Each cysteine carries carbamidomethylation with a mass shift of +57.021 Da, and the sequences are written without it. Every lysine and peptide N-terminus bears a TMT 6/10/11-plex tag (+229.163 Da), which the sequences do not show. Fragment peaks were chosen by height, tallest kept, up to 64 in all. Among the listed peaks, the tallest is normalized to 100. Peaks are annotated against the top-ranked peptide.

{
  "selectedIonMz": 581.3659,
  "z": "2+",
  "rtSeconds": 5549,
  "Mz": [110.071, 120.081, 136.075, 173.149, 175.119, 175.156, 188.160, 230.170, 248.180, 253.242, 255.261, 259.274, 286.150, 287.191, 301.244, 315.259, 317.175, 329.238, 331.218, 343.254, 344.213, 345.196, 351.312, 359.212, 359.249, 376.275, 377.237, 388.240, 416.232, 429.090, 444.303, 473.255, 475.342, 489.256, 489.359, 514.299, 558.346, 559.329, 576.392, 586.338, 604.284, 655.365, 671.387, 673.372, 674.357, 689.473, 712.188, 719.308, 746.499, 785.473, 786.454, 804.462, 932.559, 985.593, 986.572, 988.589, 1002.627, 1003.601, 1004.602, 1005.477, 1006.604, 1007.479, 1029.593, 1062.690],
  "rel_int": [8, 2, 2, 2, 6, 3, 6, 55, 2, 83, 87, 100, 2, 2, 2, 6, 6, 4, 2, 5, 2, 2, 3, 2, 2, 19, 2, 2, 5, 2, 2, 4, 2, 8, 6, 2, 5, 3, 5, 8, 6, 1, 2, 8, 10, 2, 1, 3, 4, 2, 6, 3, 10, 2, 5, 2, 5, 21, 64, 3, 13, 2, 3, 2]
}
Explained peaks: 230.170: cleaved tag, 345.196: b1, 359.249: y1-17, 376.275: y1, 388.240: a2, 416.232: b2, 473.255: b3, 489.359: y2, 655.365: b5-18, 673.372: b5, 689.473: y4, 746.499: y5, 786.454: b6
Sequence: DAGVTLK
How sure: 55%
Also possible: GESAVIK (prob. 35%)

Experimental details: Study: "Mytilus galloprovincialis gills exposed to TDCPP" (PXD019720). Derived from Mytilus galloprovincialis. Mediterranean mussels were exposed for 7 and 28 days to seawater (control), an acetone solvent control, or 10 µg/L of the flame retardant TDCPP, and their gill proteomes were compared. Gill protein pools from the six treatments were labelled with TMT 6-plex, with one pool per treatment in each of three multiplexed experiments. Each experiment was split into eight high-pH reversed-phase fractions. Conditions of this sample: run type: fraction series; material: gills; mixed conditions: control, solvent control (acetone) and TDCPP 10 µg/L at 7 and 28 days; extract: high pH reversed-phase peptide fraction; fraction: fraction 5. The peptides result from digestion with trypsin. Recorded on LTQ Orbitrap Elite.